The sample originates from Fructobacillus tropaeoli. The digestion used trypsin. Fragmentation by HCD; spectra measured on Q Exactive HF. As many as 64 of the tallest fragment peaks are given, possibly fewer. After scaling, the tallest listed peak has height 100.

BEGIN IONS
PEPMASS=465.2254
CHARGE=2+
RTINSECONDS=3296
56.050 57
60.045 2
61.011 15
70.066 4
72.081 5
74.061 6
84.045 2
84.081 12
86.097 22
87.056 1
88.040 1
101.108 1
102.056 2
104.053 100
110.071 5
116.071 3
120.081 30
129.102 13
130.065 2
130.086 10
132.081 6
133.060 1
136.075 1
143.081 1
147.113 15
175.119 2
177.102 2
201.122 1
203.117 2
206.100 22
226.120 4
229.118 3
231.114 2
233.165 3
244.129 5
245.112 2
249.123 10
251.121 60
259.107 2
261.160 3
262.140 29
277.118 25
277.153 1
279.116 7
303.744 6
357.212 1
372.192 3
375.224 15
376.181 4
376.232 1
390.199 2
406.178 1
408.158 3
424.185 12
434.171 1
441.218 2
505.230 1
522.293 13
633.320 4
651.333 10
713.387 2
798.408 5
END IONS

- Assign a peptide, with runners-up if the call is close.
  MFEFLDK
Confidence: confident, 99%
Other candidates: none

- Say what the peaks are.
  84.05 -> imm E-18, 84.08 -> imm K-17, 86.10 -> imm L/I, 88.04 -> imm D, 101.11 -> imm K, 102.06 -> imm E, 104.05 -> imm M, 120.08 -> imm F, 129.10 -> y1-18, 130.09 -> y1-17, 147.11 -> y1, 201.12 -> internal LD-28, 229.12 -> internal LD, 233.17 -> internal FL-28, 244.13 -> y2-18, 245.11 -> y2-17, 249.12 -> internal FE-28, 251.12 -> a2, 259.11 -> internal FE-18, 261.16 -> internal FL, 262.14 -> y2, 277.12 -> internal FE, 279.12 -> b2, 357.21 -> y3-18, 372.19 -> internal EFL-18, 375.22 -> y3, 390.20 -> internal EFL, 406.18 -> internal FEF-18, 408.16 -> b3, 424.19 -> internal FEF, 505.23 -> internal EFLD, 522.29 -> y4, 633.32 -> y5-18, 651.33 -> y5, 798.41 -> y6